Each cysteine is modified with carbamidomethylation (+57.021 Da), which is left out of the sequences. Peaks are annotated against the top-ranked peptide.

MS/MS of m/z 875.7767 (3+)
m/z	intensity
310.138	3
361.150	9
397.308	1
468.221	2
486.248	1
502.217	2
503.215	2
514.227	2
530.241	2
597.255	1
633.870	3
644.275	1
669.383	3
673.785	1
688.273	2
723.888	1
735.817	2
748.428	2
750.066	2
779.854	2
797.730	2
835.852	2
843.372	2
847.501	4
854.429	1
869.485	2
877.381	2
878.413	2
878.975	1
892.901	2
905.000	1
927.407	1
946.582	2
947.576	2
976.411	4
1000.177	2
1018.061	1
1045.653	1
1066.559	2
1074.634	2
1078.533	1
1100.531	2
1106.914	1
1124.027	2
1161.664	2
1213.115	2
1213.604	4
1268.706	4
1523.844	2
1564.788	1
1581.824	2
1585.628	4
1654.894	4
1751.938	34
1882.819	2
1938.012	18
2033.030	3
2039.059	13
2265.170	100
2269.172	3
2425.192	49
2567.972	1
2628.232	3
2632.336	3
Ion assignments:
y12²⁺	633.870
y13²⁺ +A	669.383
y14 +W	1523.844
y15 +M	1654.894
y16 +P	1751.938
y17 +W	1938.012
y18 +T	2039.059
y20 +PE	2265.170
y21 +C	2425.192
y21²⁺	1213.115
b3 +SLC	361.150
int PETW	514.227
Suggested sequence: SLCPETWPMWAGRPQDGVAVLVR (confidence 90%)
PTMs: only the fixed ones | Calculated monoisotopic mass: 2624.2992 Da | Error: +3.5 ppm | Backbone bonds with an ion: 9 of 22 | Protein's organism: Mus musculus | Order not shown by the fragments: S1-L2, P4-E5, G12-R23

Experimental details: Derived from Mus musculus. Conditions of this sample: material: sperm from caudal epididymis; time: 8 weeks old; multiplexed genotypes: Tmem232 knockout and wild type. Enzyme: trypsin. What were the spectra measured on? timsTOF Pro. The software merged each recognised isotope cluster into one peak at charge 1.